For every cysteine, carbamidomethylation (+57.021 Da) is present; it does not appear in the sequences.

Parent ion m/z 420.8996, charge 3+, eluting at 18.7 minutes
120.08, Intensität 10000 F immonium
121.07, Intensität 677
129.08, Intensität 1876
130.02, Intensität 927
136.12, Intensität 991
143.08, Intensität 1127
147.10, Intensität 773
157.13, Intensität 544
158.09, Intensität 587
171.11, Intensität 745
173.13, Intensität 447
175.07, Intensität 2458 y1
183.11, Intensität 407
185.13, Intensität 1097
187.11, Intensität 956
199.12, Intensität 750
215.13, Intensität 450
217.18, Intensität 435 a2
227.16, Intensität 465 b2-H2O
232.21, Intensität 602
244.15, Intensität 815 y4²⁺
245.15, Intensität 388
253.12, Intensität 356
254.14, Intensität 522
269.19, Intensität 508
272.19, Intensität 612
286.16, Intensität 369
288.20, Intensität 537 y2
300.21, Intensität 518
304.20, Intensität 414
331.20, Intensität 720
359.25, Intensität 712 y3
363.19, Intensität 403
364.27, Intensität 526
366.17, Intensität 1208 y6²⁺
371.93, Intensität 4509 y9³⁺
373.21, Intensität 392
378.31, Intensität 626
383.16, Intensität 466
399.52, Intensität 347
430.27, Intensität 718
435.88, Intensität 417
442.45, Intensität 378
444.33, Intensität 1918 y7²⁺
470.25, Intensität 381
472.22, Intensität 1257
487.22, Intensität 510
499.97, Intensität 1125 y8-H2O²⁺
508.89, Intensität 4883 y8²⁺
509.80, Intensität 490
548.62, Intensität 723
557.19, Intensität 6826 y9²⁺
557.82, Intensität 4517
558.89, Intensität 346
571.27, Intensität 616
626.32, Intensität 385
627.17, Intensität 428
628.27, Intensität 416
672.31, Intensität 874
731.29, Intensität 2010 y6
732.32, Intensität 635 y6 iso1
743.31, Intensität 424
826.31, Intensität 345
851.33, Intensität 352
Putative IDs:
  FPERPFQALR: 0.99
Modifications: none; Formula: C59H89N17O14; Precursor error: -0.4 ppm; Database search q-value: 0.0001; Neutral mass: 1259.677 Da

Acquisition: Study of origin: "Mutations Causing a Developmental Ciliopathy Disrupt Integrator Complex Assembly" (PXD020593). Species listed for the study: Drosophila melanogaster and Homo sapiens. Recorded for this sample: strain: S2. Proteins were proteolysed with trypsin. Run on Orbitrap Fusion. Expect fragment mass errors of up to 0.5 m/z.